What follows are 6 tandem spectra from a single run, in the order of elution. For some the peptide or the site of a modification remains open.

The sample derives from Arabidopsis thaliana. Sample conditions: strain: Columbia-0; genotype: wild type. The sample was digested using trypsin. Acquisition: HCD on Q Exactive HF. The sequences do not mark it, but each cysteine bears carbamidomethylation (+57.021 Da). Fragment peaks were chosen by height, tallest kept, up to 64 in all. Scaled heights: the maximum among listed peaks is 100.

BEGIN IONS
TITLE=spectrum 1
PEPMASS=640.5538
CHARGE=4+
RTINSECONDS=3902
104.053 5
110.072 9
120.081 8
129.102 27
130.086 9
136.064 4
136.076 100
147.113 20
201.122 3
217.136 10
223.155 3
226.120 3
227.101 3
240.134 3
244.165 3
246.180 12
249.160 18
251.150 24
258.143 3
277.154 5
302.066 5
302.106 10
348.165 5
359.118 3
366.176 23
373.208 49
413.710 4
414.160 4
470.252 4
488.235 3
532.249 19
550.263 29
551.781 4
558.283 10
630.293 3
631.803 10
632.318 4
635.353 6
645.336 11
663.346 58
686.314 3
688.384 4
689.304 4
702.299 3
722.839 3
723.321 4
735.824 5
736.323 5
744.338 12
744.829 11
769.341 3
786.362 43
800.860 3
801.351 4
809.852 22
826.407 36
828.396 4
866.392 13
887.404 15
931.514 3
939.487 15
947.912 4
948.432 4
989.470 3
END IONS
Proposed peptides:
1. HLDPSIYLMNDENKTPSNDPEK picked at isotope +2, 0.99
PTMs: none
Bond coverage: 13 of 21
Observed mass: 2558.186 Da (M+2 peak)
What each peak is: 104.053 -> immonium M, 110.072 -> immonium H, 129.102 -> y1-18, 130.086 -> y1-17, 136.076 -> immonium Y, 147.113 -> y1, 201.122 -> int(SI), 223.155 -> a2, 227.101 -> int(PE), 249.160 -> int(IY-28), 251.150 -> b2, 258.143 -> y2-18, 277.154 -> int(IY), 348.165 -> b3-18, 359.118 -> int(NDE), 366.176 -> b3, 373.208 -> y3, 413.710 -> b7^2, 414.160 -> int(PSND), 470.252 -> b8^2, 488.235 -> y4, 532.249 -> b5-18, 550.263 -> b5, 635.353 -> a6, 645.336 -> b6-18, 663.346 -> b6, 689.304 -> y6, 735.824 -> y13-17^2, 736.323 -> y13-17^2 iso1, 744.338 -> y13^2, 769.341 -> y7-17, 786.362 -> y7, 801.351 -> y14-17^2, 809.852 -> y14^2, 826.407 -> b7, 866.392 -> y15^2, 887.404 -> y8, 939.487 -> b8

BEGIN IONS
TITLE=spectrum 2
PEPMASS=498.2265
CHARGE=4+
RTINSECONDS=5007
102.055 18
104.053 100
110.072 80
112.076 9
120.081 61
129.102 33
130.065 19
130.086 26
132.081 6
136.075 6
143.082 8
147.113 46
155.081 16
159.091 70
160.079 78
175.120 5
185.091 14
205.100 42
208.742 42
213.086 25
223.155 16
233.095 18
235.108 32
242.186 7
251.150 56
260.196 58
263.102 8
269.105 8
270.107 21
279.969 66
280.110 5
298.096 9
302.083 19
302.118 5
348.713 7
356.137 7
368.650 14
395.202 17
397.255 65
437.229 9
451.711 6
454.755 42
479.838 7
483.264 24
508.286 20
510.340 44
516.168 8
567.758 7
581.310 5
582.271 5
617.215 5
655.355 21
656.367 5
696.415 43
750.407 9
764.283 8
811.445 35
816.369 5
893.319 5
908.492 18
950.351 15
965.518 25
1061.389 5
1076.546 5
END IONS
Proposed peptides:
1. MTSMHCFEGPDWLHLK picked at isotope +1, 0.99
PTMs: only the fixed ones
Bond coverage: 9 of 15
Observed mass: 1988.877 Da (M+1 peak)
What each peak is: 102.055 -> immonium E, 104.053 -> immonium M, 110.072 -> immonium H, 120.081 -> immonium F, 129.102 -> y1-18, 130.086 -> y1-17, 147.113 -> y1, 155.081 -> int(GP), 159.091 -> immonium W, 185.091 -> int(PD-28), 205.100 -> a2, 213.086 -> int(PD), 223.155 -> int(LH-28), 233.095 -> b2, 242.186 -> y2-18, 251.150 -> int(LH), 260.196 -> y2, 269.105 -> int(MH), 270.107 -> int(GPD), 298.096 -> int(HC), 302.118 -> b3-18, 348.713 -> y5^2, 356.137 -> int(SMH), 397.255 -> y3, 437.229 -> int(WLH), 454.755 -> y7^2, 483.264 -> y8^2, 510.340 -> y4, 516.168 -> int(SMHC), 696.415 -> y5, 811.445 -> y6, 908.492 -> y7, 965.518 -> y8, 1076.546 -> y9-18

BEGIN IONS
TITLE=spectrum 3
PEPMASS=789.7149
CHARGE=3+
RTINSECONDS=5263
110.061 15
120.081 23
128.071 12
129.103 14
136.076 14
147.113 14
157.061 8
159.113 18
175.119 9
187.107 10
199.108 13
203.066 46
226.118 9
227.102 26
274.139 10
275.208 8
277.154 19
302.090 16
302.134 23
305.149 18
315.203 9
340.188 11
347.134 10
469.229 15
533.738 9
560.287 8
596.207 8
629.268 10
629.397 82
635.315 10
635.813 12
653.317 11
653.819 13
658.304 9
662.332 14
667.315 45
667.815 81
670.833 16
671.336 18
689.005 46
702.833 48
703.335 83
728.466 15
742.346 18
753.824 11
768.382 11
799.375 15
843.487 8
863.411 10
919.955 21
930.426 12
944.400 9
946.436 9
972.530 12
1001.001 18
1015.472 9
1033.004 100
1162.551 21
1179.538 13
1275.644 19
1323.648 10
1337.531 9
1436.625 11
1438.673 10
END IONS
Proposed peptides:
1. SDVPELECLGFM[Oxidation]EDVPGSLKK picked at isotope +1, 0.99
PTMs: oxidation on M12
Bond coverage: 12 of 20
Observed mass: 2366.123 Da (M+1 peak)
What each peak is: 120.081 -> immonium F, 129.103 -> y1-18, 147.113 -> y1, 203.066 -> b2, 274.139 -> a3, 275.208 -> y2, 302.134 -> b3, 315.203 -> y6^2, 340.188 -> int(PEL), 469.229 -> int(PELE), 560.287 -> y10^2, 629.397 -> y6, 653.819 -> y12-17^2, 662.332 -> y12^2, 689.005 -> y18^3, 728.466 -> y7, 742.346 -> int(PELECL), 843.487 -> y8, 863.411 -> y15^2, 919.955 -> y16^2, 972.530 -> y9, 1001.001 -> y18-64^2, 1033.004 -> y18^2, 1323.648 -> y12

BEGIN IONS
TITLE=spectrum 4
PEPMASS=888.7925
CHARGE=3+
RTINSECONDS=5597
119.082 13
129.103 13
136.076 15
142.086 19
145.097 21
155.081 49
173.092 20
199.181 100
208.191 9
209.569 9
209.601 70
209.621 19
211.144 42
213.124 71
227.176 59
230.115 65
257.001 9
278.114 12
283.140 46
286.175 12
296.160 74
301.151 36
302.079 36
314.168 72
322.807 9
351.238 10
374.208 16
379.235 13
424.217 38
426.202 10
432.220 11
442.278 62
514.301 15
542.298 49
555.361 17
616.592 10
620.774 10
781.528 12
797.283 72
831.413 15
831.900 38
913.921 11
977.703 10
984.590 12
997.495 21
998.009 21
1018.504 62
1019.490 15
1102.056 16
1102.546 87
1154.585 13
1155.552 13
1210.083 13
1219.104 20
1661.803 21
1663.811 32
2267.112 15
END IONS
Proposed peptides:
1. ILEGSGIGNEEYETM[Oxidation]KDILLPLGR picked at isotope +1, 0.90
PTMs: oxidation on M15
Bond coverage: 6 of 23
Observed mass: 2663.356 Da (M+1 peak)
What each peak is: 136.076 -> immonium Y, 199.181 -> a2, 227.176 -> b2, 442.278 -> y4, 555.361 -> y5, 781.528 -> y7, 997.495 -> y17^2, 1102.546 -> b20-18^2, 1154.585 -> y21^2, 1210.083 -> y22-18^2, 1219.104 -> y22^2

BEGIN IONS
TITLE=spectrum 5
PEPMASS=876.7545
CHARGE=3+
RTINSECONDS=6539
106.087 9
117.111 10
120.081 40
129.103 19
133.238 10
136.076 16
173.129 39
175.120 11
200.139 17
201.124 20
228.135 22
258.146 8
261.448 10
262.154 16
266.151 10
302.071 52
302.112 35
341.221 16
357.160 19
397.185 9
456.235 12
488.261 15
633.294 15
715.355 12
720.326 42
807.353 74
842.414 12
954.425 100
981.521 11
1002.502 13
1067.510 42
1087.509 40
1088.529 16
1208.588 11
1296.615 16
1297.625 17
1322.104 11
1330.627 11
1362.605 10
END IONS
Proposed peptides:
1. NLIENM[Oxidation]GLLNSDEVLFSSNEQSR picked at isotope +3, 0.80
Observed mass: 2627.242 Da (M+3 peak)
What each peak is: 120.081 -> immonium F, 175.120 -> y1, 200.139 -> a2, 228.135 -> b2, 262.154 -> y2, 341.221 -> b3, 633.294 -> y5, 720.326 -> y6, 807.353 -> y7, 954.425 -> y8, 1067.510 -> y9, 1330.627 -> b12

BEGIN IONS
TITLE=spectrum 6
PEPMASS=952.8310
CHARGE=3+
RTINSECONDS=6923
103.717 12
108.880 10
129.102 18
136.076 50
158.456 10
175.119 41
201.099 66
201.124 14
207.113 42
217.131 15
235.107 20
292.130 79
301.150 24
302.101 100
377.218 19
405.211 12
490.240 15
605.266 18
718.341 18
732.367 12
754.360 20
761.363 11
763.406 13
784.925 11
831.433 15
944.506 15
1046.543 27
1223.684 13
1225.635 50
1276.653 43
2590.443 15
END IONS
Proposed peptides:
1. YAGLSSALGTLTWEKPLSSEFEQLAR picked at isotope +2, 0.90
PTMs: none
Bond coverage: 8 of 25
Protein's organism: Arabidopsis thaliana
Observed mass: 2855.471 Da (M+2 peak)
What each peak is: 136.076 -> immonium Y, 175.119 -> y1, 201.124 -> int(LS), 207.113 -> a2, 235.107 -> b2, 292.130 -> b3, 377.218 -> a4, 405.211 -> b4, 490.240 -> y8^2, 763.406 -> b8, 1046.543 -> b20^2, 1225.635 -> y22^2, 1276.653 -> y11